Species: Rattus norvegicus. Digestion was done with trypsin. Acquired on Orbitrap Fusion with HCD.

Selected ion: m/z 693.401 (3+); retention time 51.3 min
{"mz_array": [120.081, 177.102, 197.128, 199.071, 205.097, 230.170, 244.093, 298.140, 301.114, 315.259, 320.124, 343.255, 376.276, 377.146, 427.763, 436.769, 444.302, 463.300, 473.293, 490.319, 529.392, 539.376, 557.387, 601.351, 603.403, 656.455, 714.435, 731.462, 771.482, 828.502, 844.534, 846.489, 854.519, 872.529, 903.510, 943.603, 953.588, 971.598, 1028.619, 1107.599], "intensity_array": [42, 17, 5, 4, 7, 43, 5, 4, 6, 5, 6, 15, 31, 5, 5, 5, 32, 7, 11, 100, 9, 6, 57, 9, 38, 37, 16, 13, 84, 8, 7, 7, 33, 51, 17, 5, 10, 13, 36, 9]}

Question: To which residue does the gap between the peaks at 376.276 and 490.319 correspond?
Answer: The spacing comes out at 114.043. That corresponds to asparagine (N), residue mass 114.043.

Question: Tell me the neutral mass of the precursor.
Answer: M = (m/z − 1.00728) × 3 = 2077.181 Da.

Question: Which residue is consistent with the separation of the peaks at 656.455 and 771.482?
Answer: Here the gap is 115.027, a match for aspartate (D) with its residue mass of 115.027.

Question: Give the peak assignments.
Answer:
mz,ion
376.28,y1 +K[TMT6plex]
490.32,y2 +N
603.40,y3 +I
731.46,y4 +Q
846.49,y5 +D
903.51,y6 +G
1107.60,y8 +GF
343.26,b1 +[TMT6plex]-L
444.30,b2 +T
557.39,b3 +I
656.46,b4 +V
771.48,b5 +D
872.53,b6 +T
971.60,b7 +V
1028.62,b8 +G
473.29,y2-NH3
714.44,y4-NH3
539.38,b3-H2O
854.52,b6-H2O
953.59,b7-H2O
315.26,a1
529.39,a3
844.53,a6
943.60,a7
177.10,internal GF-CO
205.10,internal GF
244.09,internal DQ
301.11,internal GDQ
320.12,internal FGD
377.15,internal GFGD
120.08,Imm-F
230.17,cleaved tag

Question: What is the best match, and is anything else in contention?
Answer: [TMT6plex]-LTIVDTVGFGDQINK[TMT6plex]
Probability correct: 0.99
Close rivals: -

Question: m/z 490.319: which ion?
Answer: Peak m/z 490.319 -> y2: the last 2 residues (NK), charge 1+.